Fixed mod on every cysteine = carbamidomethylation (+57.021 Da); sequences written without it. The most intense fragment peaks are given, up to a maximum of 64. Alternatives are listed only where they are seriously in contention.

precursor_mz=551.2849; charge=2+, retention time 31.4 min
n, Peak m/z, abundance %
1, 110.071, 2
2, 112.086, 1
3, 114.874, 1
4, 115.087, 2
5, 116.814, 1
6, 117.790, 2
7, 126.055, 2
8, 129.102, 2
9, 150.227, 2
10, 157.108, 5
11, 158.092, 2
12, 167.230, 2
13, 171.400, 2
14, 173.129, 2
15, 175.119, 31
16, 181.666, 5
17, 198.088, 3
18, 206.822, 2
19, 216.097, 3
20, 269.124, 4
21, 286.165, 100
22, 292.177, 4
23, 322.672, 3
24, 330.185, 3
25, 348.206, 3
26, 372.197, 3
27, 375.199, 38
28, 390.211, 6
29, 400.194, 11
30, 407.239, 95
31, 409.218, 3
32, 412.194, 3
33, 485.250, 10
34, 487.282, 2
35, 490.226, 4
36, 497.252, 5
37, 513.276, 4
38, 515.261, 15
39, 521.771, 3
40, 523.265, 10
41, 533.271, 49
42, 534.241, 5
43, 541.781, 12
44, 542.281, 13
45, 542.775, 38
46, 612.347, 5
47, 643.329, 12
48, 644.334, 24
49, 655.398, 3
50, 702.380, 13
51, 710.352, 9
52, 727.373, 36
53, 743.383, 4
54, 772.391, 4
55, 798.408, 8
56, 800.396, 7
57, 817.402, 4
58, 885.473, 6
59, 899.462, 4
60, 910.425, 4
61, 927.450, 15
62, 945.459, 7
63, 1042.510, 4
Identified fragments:
- 175.12: y1 +R
- 375.20: y3 +AE
- 490.23: y4 +D
- 702.38: y6 +LV
- 817.40: y7 +D
- 945.46: y8 +Q
- 400.19: b3 +RQD
- 513.28: b4 +L
- 612.35: b5 +V
- 727.37: b6 +D
- 798.41: b7 +A
- 927.45: b8 +E
- 157.11: y1-H2O
- 158.09: y1-NH3
- 710.35: b6-NH3
- 910.43: b8-NH3
- 372.20: a3
- 899.46: a8
- 542.28: prec-H2O²⁺
- 542.78: prec-NH3²⁺
- 112.09: imm. R-NH3
ID: RQDLVDAER
Est. probability: 0.99
PTMs: none
Calculated mass: 1100.5574 Da
Precursor error: -2.0 ppm
Matched intensity: 37%
Cleavages seen: 8 of 8
Source protein: HTH-type transcriptional regulator Rv3575c (Rv3575c, P96857)
Location: 203-211
Measured neutral mass: 1100.555 Da
Order not shown by the fragments: none

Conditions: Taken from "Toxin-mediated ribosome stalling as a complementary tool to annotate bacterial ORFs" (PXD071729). Organism(s): Mycobacterium tuberculosis H37Rv. Digestion of the proteins employed trypsin. Spectra were acquired on Orbitrap Eclipse.